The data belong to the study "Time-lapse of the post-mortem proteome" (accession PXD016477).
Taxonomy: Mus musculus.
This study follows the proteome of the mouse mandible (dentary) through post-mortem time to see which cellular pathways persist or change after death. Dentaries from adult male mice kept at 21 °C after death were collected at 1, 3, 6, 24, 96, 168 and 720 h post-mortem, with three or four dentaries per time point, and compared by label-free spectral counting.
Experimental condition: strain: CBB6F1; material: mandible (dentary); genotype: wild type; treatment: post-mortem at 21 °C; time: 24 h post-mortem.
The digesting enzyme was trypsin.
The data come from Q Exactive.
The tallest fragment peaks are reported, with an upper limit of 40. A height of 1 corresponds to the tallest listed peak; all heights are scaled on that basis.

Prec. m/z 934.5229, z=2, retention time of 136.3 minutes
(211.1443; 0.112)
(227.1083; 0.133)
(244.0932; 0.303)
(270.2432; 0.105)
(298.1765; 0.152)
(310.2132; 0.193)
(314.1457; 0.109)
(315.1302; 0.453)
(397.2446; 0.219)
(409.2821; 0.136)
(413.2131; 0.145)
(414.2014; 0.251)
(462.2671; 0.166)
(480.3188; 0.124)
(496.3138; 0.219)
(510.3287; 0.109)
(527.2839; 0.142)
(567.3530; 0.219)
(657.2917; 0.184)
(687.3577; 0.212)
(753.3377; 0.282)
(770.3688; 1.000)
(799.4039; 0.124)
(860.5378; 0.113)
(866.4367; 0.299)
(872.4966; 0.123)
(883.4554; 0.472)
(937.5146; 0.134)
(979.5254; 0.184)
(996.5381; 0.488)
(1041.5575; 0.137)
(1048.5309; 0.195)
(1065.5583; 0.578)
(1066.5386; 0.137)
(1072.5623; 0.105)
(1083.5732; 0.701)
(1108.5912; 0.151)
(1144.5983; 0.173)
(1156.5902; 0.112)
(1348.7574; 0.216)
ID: DQAVENILLSPLVVASSL
Certainty: fairly confident, 90%
PTMs: none | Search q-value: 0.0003 | From protein: Serpin H1 (Serpinh1, P19324) | Taxon: Mus musculus | Precursor neutral mass: 1867.031 Da | Peptide ends: one end was not made by the enzyme | Order not shown by the fragments: D1-Q2, E5-N6, P11-L18
Assignments:
| m/z | ion |
|---|---|
| 211.14 | internal-PL |
| 244.09 | b2 |
| 298.18 | internal-LSP |
| 310.21 | internal-PLV |
| 315.13 | b3 |
| 397.24 | internal-SPLV |
| 409.28 | internal-PLVV |
| 414.20 | b4 |
| 480.32 | internal-PLVVA |
| 567.35 | internal-PLVVAS |
| 657.29 | b6 |
| 753.34 | b7-NH3 |
| 770.37 | b7 |
| 866.44 | b8-NH3 |
| 883.46 | b8 |
| 996.54 | b9 |
| 1065.56 | b10-H2O |
| 1066.54 | b10-NH3 |
| 1083.57 | b10 |